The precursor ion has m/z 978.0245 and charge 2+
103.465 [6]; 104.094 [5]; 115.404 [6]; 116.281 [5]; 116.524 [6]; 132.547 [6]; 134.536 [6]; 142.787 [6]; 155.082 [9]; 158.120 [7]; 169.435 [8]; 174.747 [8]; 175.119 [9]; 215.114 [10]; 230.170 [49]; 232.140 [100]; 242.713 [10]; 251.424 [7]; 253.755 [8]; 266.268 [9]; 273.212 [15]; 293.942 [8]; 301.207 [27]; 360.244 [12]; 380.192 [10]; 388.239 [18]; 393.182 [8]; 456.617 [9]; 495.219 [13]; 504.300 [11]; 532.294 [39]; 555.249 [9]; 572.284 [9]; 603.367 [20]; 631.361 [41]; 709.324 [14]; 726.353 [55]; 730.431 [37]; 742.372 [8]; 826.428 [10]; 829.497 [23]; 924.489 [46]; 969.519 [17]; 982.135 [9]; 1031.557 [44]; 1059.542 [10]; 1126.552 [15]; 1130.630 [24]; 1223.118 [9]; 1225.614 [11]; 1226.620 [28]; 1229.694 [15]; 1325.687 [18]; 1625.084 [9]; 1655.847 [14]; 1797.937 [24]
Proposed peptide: [TMT6plex]-ASGSVVVSDVVPGGPADGR (0.99)
Monoisotopic mass: 1954.0323 Da | Bonds covered: 12 of 18 | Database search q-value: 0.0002 | Observed mass: 1954.034 Da | Order not fixed by the main ion series: G3-S4, S8-D9, P12-G13, G14-D17
Matched peaks: 155.082 (internal-PG); 175.119 (y1); 215.114 (y2-NH3); 230.170 (tag ion); 232.140 (y2); 273.212 (a1); 301.207 (b1); 360.244 (a2); 380.192 (internal-PGGPA); 388.239 (b2); 495.219 (internal-PGGPAD); 504.300 (a4); 532.294 (b4); 555.249 (y6-NH3); 572.284 (y6); 603.367 (a5); 631.361 (b5); 709.324 (y8-NH3); 726.353 (y8); 730.431 (b6); 829.497 (b7); 924.489 (y10); 1031.557 (b9); 1126.552 (y12); 1130.630 (b10); 1225.614 (y13); 1229.694 (b11)

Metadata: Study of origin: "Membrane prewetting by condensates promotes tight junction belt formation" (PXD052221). The sample comes from Canis lupus familiaris. Sample conditions: strain: MDCK-II. Proteins were subjected to digestion with trypsin. Run on Orbitrap Fusion Lumos.